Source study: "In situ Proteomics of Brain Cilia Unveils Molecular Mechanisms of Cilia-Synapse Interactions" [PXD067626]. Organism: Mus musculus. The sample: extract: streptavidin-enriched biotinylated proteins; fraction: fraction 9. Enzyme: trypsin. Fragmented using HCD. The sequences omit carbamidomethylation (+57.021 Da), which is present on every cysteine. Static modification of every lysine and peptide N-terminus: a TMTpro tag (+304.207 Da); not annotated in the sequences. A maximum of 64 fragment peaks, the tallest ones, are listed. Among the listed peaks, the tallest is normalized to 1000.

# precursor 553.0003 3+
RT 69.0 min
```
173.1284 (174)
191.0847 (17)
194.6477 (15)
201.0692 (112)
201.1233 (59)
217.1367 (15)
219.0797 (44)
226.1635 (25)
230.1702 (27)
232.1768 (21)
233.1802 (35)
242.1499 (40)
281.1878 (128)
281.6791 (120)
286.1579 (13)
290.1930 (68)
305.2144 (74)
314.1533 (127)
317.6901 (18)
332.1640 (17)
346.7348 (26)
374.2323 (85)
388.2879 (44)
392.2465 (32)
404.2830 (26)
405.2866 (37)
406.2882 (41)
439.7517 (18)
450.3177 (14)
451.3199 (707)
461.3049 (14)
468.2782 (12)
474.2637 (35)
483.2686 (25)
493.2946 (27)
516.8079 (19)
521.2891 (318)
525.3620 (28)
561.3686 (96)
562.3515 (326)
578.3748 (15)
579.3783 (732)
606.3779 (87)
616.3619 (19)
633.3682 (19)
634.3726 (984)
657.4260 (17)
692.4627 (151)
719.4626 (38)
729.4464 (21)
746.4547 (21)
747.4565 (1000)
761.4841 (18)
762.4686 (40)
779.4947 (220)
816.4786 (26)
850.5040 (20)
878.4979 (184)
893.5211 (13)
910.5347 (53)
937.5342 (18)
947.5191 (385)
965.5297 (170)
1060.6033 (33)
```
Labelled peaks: 451.3199 [y1] | 226.1635 [y1²⁺] | 579.3783 [y2] | 290.1930 [y2²⁺] | 692.4627 [y3] | 346.7348 [y3²⁺] | 779.4947 [y4] | 910.5347 [y5] | 392.2465 [b1] | 521.2891 [b2] | 634.3726 [b3] | 747.4565 [b4] | 878.4979 [b5] | 965.5297 [b6] | 561.3686 [y2-H2O] | 562.3515 [y2-NH3] | 281.6791 [y2-NH3²⁺] | 761.4841 [y4-H2O] | 762.4686 [y4-NH3] | 616.3619 [b3-H2O] | 729.4464 [b4-H2O] | 947.5191 [b6-H2O] | 1060.6033 [b7-H2O] | 493.2946 [a2] | 606.3779 [a3] | 719.4626 [a4] | 850.5040 [a5] | 937.5342 [a6] | 173.1284 [internal SL-CO] | 191.0847 [internal MS-CO] | 201.0692 [internal MS-H2O] | 201.1233 [internal SL] | 219.0797 [internal MS] | 242.1499 [internal LQ] | 314.1533 [internal LMS-H2O] | 332.1640 [internal LMS] | 305.2144 [cleaved tag]
Peptide matches:
#1 SEILMSLQK [very high]
Calculated monoisotopic mass: 1655.9777 Da; Error: +0.8 ppm; Backbone bonds with an ion: 8 of 8; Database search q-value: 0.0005; Protein match: HEAT repeat-containing protein 5B (Heatr5b, Q8C547); Protein positions: 154-162; Measured neutral mass: 1655.979 Da; Order taken from the database: none